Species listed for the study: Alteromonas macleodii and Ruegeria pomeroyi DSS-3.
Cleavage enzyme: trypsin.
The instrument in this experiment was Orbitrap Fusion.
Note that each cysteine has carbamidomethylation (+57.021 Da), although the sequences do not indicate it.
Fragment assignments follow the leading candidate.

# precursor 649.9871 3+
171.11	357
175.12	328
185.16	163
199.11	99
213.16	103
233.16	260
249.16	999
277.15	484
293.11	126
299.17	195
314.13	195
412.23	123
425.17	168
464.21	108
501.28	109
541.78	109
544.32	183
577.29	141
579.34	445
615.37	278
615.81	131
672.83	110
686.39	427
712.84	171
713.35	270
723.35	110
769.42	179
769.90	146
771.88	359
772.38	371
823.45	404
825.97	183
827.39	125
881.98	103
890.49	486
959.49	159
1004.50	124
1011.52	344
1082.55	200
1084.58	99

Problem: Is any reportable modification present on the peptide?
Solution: Negative.

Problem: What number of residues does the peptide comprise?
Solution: Number of residues: 19.

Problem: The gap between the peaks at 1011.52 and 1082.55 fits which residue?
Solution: The interval measures 71.03 and matches alanine (A), residue mass 71.04.

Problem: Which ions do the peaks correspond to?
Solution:
- AV internal, 171.11
- y1, 175.12
- PT internal, 199.11
- a2, 249.16
- b2, 277.15
- YE internal, 293.11
- AGAV internal, 299.17
- PTD internal, 314.13
- y9²⁺, 412.23
- y12²⁺, 541.78
- y6, 544.32
- y14²⁺, 672.83
- y8, 686.39
- y15²⁺, 723.35
- y16²⁺, 771.88
- y16²⁺ isotope, 772.38
- y9, 823.45
- y17-H2O²⁺, 827.39
- y11, 1011.52
- y12, 1082.55

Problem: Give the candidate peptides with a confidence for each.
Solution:
  IYEPTDFAGMHAAGAVAAR: firm

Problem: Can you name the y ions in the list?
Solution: y1, y6, y8, y9, y11, y12, y14, y15 and y16.

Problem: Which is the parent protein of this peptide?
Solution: Methionine aminopeptidase (map, Q5LM02, Ruegeria pomeroyi), residues 15 to 33.

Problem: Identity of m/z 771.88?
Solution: The ion at m/z 771.88 is y16²⁺, corresponding to the last 16 residues (PTDFAGMHAAGAVAAR), charge 2+.